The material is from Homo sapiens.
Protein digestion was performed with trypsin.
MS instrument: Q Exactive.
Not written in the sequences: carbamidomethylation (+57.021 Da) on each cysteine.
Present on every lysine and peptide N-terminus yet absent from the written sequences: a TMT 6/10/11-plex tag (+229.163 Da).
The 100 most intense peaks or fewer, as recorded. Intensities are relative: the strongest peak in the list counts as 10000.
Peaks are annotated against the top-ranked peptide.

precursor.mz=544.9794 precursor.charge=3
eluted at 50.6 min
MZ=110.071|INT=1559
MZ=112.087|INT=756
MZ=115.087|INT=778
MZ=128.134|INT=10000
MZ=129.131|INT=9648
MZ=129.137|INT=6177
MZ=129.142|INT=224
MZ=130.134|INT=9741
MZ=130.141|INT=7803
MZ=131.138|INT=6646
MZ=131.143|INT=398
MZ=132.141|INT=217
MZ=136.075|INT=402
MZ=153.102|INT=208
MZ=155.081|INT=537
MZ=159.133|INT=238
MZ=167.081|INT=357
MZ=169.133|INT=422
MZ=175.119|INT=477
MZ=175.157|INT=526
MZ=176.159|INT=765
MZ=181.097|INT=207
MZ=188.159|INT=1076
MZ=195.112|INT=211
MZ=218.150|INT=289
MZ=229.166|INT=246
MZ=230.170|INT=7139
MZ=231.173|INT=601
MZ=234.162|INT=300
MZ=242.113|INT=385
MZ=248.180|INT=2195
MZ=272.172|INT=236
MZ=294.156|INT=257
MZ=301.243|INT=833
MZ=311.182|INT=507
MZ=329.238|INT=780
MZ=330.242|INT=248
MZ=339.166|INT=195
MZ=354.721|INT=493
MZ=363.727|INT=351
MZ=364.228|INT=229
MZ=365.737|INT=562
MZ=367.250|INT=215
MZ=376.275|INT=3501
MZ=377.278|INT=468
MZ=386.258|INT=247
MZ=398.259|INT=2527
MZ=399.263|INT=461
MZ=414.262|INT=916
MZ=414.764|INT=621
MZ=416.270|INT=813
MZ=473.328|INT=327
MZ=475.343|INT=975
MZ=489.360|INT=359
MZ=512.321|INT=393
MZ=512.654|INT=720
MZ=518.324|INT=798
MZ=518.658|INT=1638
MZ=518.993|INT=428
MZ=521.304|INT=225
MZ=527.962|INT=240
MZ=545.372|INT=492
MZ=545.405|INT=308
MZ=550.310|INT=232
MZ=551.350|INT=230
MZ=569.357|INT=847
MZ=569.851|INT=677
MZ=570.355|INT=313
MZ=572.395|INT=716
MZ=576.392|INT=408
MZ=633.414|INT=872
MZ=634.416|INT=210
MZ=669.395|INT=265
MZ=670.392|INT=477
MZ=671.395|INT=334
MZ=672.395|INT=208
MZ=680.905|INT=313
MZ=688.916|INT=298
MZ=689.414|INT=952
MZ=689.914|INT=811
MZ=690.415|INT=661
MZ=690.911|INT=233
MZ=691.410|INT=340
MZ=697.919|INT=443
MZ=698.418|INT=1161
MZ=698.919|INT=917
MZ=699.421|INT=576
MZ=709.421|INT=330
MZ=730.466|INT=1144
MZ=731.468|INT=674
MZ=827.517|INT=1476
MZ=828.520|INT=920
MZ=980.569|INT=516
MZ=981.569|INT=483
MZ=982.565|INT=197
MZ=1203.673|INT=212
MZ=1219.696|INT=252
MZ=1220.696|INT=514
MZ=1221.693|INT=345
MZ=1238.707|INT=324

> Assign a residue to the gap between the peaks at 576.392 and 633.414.
The gap comes to 57.022. The residue that fits is glycine (G), residue mass 57.021.

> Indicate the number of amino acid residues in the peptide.
Its length is 11 residues.

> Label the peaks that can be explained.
{"376.28": "y1 +K", "489.36": "y2 +I", "576.39": "y3 +S", "633.41": "y4 +G", "730.47": "y5 +P", "365.74": "y5^2", "827.52": "y6 +P", "414.26": "y6^2", "329.24": "b1 +V", "398.26": "b2-98", "354.72": "b5-98^2", "301.24": "a1", "512.32": "precursor-98^3", "242.11": "int. PGS", "311.18": "int. PGR", "339.17": "int. PPGS", "112.09": "imm(R-17)", "230.17": "intact tag", "128.13": "tag reporter", "129.13": "tag reporter", "129.14": "tag reporter", "129.14": "tag reporter", "130.13": "tag reporter", "130.14": "tag reporter", "131.14": "tag reporter", "131.14": "tag reporter", "132.14": "tag reporter M+1", "231.17": "intact tag M+1", "330.24": "b1 M+1", "377.28": "y1 M+1", "399.26": "b2-98 M+1", "414.76": "y6^2 M+1", "512.65": "precursor-98^3 M+1", "634.42": "y4 M+1", "731.47": "y5 M+1", "828.52": "y6 M+1"}

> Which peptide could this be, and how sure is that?
VS[Phospho]PGRPPGSIK (almost certain)

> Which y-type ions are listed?
y1, y2, y3, y4, y5 and y6.

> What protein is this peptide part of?
UPF0461 protein C5orf24 (C5orf24, Q7Z6I8), residues 136 to 146.